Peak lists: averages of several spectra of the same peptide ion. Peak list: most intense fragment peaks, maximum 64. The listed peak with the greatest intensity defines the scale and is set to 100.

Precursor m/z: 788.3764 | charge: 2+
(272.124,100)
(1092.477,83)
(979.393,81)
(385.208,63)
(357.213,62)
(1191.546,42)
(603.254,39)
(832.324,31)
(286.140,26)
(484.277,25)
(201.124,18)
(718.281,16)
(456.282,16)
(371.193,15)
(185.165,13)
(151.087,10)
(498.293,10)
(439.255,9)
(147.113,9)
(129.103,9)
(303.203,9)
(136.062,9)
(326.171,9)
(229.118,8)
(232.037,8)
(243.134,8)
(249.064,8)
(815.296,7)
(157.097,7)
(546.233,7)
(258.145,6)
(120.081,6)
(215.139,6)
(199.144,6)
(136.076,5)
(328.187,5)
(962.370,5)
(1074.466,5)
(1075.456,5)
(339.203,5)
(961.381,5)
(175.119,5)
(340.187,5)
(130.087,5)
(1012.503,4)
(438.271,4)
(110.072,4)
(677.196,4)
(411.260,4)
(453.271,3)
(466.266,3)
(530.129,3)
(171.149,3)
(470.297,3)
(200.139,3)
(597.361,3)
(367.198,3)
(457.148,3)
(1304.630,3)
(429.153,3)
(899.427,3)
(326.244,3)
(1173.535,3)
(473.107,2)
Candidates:
* VGDIVIFNDGY(ph)GVK (99%)
PTMs: phosphorylation on Y11 | Elemental formula: C69H107N16O24P | Theoretical neutral mass: 1574.7382 Da | Explained intensity: 82% | Bond coverage: 11 of 13 | Source protein: Co-chaperonin GroES (groES, P0A6F9) | Organism: Escherichia coli | Residues whose order the peaks leave open: V1-G2, G12-V13
Peak annotations:
(272.124,100) b(3)
(1092.477,83) y(9)
(979.393,81) y(8)
(385.208,63) b(4)
(357.213,62) a(4)
(1191.546,42) y(10)
(603.254,39) y(5)
(832.324,31) y(7)
(286.140,26) internal-GDI
(484.277,25) b(5)
(201.124,18) internal-DI-CO
(718.281,16) y(6)
(456.282,16) a(5)
(371.193,15) none
(185.165,13) none
(151.087,10) none
(498.293,10) none
(439.255,9) none
(147.113,9) y(1)
(129.103,9) a(2)
(303.203,9) y(3)
(136.062,9) none
(326.171,9) none
(229.118,8) internal-DI
(232.037,8) none
(243.134,8) none
(249.064,8) none
(815.296,7) y(7)-NH3
(157.097,7) b(2)
(546.233,7) y(4)
(258.145,6) none
(120.081,6) immonium F
(215.139,6) none
(199.144,6) none
(136.076,5) immonium Y
(328.187,5) internal-DIV
(962.370,5) y(8)-NH3
(1074.466,5) y(9)-H2O
(1075.456,5) y(9)-NH3
(339.203,5) none
(961.381,5) y(8)-H2O
(175.119,5) none
(340.187,5) none
(130.087,5) y(1)-NH3
(1012.503,4) b(10)-H2O
(438.271,4) none
(110.072,4) none
(677.196,4) none
(411.260,4) none
(453.271,3) none
(466.266,3) b(5)-H2O
(530.129,3) internal-NDGY(ph)
(171.149,3) none
(470.297,3) none
(200.139,3) none
(597.361,3) b(6)
(367.198,3) b(4)-H2O
(457.148,3) internal-GY(ph)GV
(1304.630,3) y(11)
(429.153,3) none
(899.427,3) none
(326.244,3) internal-IVI
(1173.535,3) y(10)-H2O
(473.107,2) internal-DGY(ph)G

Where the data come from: organism=Escherichia coli. The fragments were produced by HCD.